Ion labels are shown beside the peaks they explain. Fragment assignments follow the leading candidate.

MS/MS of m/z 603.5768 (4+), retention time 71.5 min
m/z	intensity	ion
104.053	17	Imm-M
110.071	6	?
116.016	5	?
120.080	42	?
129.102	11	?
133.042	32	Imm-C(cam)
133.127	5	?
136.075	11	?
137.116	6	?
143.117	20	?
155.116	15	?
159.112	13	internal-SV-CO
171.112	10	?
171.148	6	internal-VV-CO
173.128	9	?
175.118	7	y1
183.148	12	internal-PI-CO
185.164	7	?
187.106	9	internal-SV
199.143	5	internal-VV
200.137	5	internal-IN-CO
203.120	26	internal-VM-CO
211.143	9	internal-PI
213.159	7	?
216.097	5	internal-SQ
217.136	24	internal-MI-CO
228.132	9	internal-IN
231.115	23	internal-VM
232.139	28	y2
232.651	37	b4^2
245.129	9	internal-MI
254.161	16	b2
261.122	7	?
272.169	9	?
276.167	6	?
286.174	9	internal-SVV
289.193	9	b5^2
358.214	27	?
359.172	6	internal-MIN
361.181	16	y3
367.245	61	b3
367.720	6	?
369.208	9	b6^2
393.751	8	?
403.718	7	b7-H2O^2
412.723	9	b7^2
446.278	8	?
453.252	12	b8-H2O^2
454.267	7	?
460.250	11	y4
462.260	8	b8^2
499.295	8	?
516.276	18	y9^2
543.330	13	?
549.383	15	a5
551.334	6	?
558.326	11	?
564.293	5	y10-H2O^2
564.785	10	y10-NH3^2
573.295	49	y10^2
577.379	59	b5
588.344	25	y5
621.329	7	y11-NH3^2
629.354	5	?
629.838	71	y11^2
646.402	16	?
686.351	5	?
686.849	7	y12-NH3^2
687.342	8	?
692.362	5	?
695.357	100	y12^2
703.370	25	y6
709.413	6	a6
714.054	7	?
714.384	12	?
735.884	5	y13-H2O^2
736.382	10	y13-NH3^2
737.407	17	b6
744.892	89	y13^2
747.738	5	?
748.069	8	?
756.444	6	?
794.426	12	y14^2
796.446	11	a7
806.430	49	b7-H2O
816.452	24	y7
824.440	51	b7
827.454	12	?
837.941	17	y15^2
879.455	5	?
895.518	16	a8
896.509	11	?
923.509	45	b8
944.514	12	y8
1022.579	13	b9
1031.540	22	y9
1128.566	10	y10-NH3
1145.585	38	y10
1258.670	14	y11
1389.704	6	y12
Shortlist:
* RPIPLC(cam)SVVMINSQLDKVEGR (prob. 99%)
Mods: carbamidomethylation on C6 | Molecular formula: C103H179N31O31S2 | Calculated mass: 2410.2825 Da | Error: -1.8 ppm | Intensity explained: 78% | Bonds covered: 19 of 20

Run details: Sample origin: Homo sapiens. Sample conditions: extract: whole proteome; method: triplex SILAC (light/medium/heavy), basic reversed-phase fractionation, Q Exactive; silac mix: light lenalidomide 1 uM, medium lenalidomide 10 uM, heavy DMSO; fraction: 20. The sample was digested using trypsin. How were the ions fragmented? By HCD.